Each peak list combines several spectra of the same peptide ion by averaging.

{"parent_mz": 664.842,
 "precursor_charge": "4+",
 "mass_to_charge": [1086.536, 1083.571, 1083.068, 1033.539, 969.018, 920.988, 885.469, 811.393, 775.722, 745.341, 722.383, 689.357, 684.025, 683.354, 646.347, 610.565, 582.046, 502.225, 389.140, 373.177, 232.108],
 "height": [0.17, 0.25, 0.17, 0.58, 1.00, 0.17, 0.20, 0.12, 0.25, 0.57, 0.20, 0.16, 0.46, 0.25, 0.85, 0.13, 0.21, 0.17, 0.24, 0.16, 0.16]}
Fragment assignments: 745.341 is y6, 373.177 is y6(2+), 969.018 is y17(2+), 646.347 is y17(3+), 1083.068 is y19(2+) +VE, 722.383 is y19(3+), 775.722 is y20(3+) +C[+57.0215], 582.046 is y20(4+), 1033.539 is b19(2+), 689.357 is b19(3+), 389.140 is internal C[+57.0215]VE, 502.225 is internal LC[+57.0215]VE, 1083.571 is y19(2+) 13C
Leading candidate: SMLC[+57.0215]VEPASVERPITLKPGEEWK
Estimated probability: 0.60
Other possibilities: anything else (0.40)

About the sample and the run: The biological material was derived from Zea mays. Which fragmentation method? CID.